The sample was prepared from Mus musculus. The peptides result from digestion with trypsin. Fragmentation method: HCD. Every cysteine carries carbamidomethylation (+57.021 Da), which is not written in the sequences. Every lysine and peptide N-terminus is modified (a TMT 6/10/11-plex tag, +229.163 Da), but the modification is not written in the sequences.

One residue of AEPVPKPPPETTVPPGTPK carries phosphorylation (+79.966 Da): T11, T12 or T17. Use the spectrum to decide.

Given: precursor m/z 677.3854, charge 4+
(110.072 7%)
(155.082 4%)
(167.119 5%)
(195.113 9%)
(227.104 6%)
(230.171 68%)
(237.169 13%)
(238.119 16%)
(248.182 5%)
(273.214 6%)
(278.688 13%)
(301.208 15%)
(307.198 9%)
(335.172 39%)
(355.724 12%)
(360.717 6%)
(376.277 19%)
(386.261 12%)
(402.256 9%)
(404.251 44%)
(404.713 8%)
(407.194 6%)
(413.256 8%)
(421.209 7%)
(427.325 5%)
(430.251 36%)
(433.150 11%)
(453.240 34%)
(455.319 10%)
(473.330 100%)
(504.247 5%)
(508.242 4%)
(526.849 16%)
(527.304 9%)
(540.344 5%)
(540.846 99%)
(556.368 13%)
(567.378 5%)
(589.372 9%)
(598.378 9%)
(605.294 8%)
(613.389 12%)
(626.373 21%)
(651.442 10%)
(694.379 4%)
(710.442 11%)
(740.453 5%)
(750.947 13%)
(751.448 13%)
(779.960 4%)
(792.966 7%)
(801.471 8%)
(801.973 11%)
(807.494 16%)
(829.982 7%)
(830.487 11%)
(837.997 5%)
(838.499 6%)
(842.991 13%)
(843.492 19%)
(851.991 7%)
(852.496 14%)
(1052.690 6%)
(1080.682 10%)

The site is T17, that is, AEPVPKPPPETTVPPGT(ph)PK. y5²⁺ at 404.713, y6²⁺ at 453.240 and b12²⁺ at 851.991 will fit T17 but will not fit T12. T17, not T11, is consistent with y5²⁺ at 404.713, y6²⁺ at 453.240 and b11²⁺ at 801.471.

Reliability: 99%
Marked peaks:
| m/z | ion |
|---|---|
| 376.277 | y1 |
| 473.330 | y2 |
| 237.169 | y2²⁺ |
| 404.713 | y5²⁺ |
| 453.240 | y6²⁺ |
| 301.208 | b1 |
| 430.251 | b2 |
| 527.304 | b3 |
| 626.373 | b4 |
| 1080.682 | b6 |
| 540.846 | b6²⁺ |
| 589.372 | b7²⁺ |
| 750.947 | b10²⁺ |
| 801.471 | b11²⁺ |
| 851.991 | b12²⁺ |
| 455.319 | y2-H2O |
| 556.368 | y3-H3PO4 |
| 278.688 | y3-H3PO4²⁺ |
| 613.389 | y4-H3PO4 |
| 307.198 | y4-H3PO4²⁺ |
| 710.442 | y5-H3PO4 |
| 355.724 | y5-H3PO4²⁺ |
| 807.494 | y6-H3PO4 |
| 404.251 | y6-H3PO4²⁺ |
| 842.991 | b12-H2O²⁺ |
| 273.214 | a1 |
| 402.256 | a2 |
| 598.378 | a4 |
| 1052.690 | a6 |
| 155.082 | int PG |
| 167.119 | int PP-CO |
| 195.113 | int PP |
| 227.104 | int EP |
| 421.209 | int PPPE |
| 433.150 | int PPGT(ph) |
| 651.442 | int PVPK |
| 230.171 | tag ion |
| 751.448 | b10²⁺ iso1 |
| 801.973 | b11²⁺ iso1 |
| 843.492 | b12-H2O²⁺ iso1 |
| 852.496 | b12²⁺ iso1 |